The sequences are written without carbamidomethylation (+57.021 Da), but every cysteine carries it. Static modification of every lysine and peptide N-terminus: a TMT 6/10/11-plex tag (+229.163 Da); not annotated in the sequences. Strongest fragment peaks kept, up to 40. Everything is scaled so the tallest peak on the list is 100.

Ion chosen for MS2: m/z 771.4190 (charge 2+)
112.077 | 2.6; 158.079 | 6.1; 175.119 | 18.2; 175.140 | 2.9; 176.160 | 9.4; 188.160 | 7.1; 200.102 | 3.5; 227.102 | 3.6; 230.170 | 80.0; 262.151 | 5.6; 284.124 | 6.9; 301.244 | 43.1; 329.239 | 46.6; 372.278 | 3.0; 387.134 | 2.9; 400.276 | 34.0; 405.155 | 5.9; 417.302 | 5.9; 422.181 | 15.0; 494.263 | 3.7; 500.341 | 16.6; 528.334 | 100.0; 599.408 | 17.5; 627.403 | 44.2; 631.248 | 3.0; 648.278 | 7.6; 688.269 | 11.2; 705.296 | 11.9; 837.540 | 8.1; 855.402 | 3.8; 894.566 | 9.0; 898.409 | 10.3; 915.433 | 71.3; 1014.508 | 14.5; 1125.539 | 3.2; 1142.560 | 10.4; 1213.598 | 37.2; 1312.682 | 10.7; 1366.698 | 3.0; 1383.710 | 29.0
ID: VAQVPLGPECSR (secure, 99%)
Precursor error: -0.0 ppm
Bonds covered: 9 of 11
Protein match: Glypican-1 (GPC1, P35052)
Taxon: Homo sapiens
Residues whose order the peaks leave open: P5-L6, P8-E9
Ions assigned:
112.077 | 2.6 ?; 158.079 | 6.1 ?; 175.119 | 18.2 y1; 175.140 | 2.9 ?; 176.160 | 9.4 ?; 188.160 | 7.1 ?; 200.102 | 3.5 int(AQ); 227.102 | 3.6 int(PE); 230.170 | 80.0 intact tag; 262.151 | 5.6 y2; 284.124 | 6.9 int(GPE); 301.244 | 43.1 a1; 329.239 | 46.6 b1; 372.278 | 3.0 a2; 387.134 | 2.9 int(PEC); 400.276 | 34.0 b2; 405.155 | 5.9 y3-NH3; 417.302 | 5.9 ?; 422.181 | 15.0 y3; 494.263 | 3.7 int(PLGPE); 500.341 | 16.6 a3; 528.334 | 100.0 b3; 599.408 | 17.5 a4; 627.403 | 44.2 b4; 631.248 | 3.0 y5-NH3; 648.278 | 7.6 y5; 688.269 | 11.2 y6-NH3; 705.296 | 11.9 y6; 837.540 | 8.1 b6; 855.402 | 3.8 ?; 894.566 | 9.0 b7; 898.409 | 10.3 y8-NH3; 915.433 | 71.3 y8; 1014.508 | 14.5 y9; 1125.539 | 3.2 y10-NH3; 1142.560 | 10.4 y10; 1213.598 | 37.2 y11; 1312.682 | 10.7 ?; 1366.698 | 3.0 ?; 1383.710 | 29.0 ?

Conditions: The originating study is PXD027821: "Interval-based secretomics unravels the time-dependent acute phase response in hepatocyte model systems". This one is from Homo sapiens. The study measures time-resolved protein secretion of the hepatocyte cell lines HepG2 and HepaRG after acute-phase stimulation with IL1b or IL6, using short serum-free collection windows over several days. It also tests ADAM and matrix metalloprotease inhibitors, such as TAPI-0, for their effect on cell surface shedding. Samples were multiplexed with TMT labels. The sample: material: secretome (cell culture supernatant). For digestion, trypsin was used. The experiment used Q Exactive as its mass spectrometer.